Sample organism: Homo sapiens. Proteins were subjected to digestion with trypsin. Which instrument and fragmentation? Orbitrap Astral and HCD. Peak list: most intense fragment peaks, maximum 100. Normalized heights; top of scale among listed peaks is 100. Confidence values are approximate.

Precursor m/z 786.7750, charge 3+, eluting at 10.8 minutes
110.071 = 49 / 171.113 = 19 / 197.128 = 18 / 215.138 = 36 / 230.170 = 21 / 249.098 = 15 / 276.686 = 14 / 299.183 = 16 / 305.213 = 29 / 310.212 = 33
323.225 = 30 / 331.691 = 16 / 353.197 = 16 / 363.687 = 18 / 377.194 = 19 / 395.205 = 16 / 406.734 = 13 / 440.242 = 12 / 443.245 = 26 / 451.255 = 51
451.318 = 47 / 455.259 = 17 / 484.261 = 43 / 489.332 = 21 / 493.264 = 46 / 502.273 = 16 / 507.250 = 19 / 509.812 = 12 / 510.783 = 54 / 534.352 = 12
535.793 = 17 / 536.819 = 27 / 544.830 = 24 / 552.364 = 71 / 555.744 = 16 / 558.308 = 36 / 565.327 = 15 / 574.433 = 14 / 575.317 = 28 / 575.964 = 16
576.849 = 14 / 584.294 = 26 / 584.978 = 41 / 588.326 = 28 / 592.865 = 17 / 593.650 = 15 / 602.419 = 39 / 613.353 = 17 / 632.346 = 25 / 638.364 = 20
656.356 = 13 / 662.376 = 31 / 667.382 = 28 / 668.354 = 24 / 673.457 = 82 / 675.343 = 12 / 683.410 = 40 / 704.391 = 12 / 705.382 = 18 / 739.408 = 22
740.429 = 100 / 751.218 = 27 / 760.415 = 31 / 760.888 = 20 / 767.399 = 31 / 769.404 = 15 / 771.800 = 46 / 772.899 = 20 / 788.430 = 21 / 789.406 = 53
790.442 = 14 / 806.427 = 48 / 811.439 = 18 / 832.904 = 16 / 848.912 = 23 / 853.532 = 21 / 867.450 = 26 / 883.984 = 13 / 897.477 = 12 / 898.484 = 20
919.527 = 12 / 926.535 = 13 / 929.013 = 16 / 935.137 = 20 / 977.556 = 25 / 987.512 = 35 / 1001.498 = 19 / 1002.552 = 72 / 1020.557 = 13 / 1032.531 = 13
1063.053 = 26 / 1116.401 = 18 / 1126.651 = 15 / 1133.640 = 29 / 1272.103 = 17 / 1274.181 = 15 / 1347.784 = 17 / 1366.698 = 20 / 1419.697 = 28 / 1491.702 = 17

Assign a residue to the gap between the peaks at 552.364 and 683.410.
The residue matching the gap of 131.046 is methionine (M), residue mass 131.040.

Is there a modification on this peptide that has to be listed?
Yes. Modification(s): a TMTpro tag on the N-terminus, citrullination on R3 and a TMTpro tag on K16.

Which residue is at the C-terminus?
Lysine (K)

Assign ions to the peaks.
451.318 y1+ +K(+304.21) | 552.364 y2+ +T | 276.686 y2++ | 683.410 y3+ +M | 740.429 y4+ +G | 705.382 b3+ +(+304.21)-QDR(+0.98) | 353.197 b3++ | 806.427 b4+ +T | 919.527 b5+ +L | 1020.557 b6+ +T | 510.783 b6++ | 1133.640 b7+ +I | 534.352 y2-H2O+ | 788.430 b4-H2O+ | 789.406 b4-NH3+ | 395.205 b4-NH3++ | 451.255 b5-H2O++ | 1002.552 b6-H2O+ | 502.273 b6-NH3++ | 305.213 intact tag

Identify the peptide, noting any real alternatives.
  (+304.21)-QDR(+0.98)TLTIVDTGIGMTK(+304.21) | confident, 98%

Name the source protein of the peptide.
Putative heat shock protein HSP 90-alpha A4 (HSP90AA4P, Q58FG1), residues 25 to 40; the same sequence is also encoded elsewhere (other genes: 1).

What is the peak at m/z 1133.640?
Ion b7+ is the peak at m/z 1133.640: the first 7 residues (QDRTLTI), charge 1+.

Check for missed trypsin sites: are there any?
None.

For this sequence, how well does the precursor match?
The theoretical m/z is 786.7780, which gives an error of -3.8 ppm.